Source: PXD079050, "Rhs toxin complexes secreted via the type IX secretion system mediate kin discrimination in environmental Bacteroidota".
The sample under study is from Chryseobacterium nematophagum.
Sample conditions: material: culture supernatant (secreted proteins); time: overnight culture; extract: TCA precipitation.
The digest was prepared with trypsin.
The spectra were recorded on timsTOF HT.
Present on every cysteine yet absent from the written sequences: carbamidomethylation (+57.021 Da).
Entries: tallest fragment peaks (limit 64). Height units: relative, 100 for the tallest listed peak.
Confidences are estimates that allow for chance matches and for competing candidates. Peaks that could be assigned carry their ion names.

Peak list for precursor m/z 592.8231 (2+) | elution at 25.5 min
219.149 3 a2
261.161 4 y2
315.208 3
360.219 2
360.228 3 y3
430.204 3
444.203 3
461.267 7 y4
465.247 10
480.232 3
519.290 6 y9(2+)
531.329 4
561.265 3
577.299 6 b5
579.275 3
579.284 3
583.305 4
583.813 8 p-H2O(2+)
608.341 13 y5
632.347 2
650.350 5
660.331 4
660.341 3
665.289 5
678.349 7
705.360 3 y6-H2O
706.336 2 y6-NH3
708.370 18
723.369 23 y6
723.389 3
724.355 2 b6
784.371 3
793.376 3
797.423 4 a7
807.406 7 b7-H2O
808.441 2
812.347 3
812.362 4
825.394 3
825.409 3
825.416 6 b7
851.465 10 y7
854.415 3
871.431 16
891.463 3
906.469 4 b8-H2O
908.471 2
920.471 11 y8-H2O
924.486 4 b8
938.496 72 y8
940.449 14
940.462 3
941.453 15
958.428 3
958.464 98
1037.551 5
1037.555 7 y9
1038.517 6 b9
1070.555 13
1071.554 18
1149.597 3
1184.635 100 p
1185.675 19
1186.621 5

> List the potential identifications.
FVSKDFTVNK
Chance of being right: 99%

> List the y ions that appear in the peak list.
y2, y3, y4, y5, y6, y7, y8 and y9.